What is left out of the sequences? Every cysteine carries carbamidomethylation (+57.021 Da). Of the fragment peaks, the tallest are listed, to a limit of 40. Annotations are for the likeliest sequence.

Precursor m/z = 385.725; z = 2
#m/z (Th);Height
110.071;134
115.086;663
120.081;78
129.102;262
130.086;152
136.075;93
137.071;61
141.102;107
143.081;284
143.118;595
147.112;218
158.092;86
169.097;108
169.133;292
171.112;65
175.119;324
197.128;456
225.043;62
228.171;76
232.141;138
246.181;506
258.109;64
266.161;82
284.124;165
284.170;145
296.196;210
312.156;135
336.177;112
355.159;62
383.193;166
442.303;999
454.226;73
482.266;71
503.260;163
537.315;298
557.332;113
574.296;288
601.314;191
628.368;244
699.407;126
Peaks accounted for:
mz,ion
147.11,y(1) +K
246.18,y(2) +V
442.30,y(4) +PV
557.33,y(5) +D
628.37,y(6) +A
699.41,y(7) +A
143.08,b(2) +AA
129.10,y(1)-H2O
130.09,y(1)-NH3
228.17,y(2)-H2O
115.09,a(2)
258.11,internal AAD
284.12,internal ADP
296.20,internal PVV
312.16,internal DPV
355.16,internal AADP
383.19,internal ADPV
Top candidate: AAADPVVK [very high, 99%]
Chemical formula: C34H59N9O11 | Calculated mass: 769.4334 Da | Bonds covered: 6 of 7 | Source protein: Probable enoyl-CoA hydratase EchA11 (Enoyl hydrase) (Unsaturated acyl-CoA hydratase) (Crotonase) (echA11, O06541) | Position in protein: 52-59 | Species: Mycobacterium tuberculosis

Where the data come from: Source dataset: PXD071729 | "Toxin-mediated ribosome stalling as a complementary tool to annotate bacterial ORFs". The material is from Mycobacterium tuberculosis H37Rv. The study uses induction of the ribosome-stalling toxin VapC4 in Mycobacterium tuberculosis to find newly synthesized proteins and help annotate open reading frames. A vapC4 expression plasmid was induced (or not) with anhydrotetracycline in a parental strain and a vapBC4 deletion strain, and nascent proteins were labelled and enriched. Protease for the digest: trypsin. Instrument used: Orbitrap Eclipse.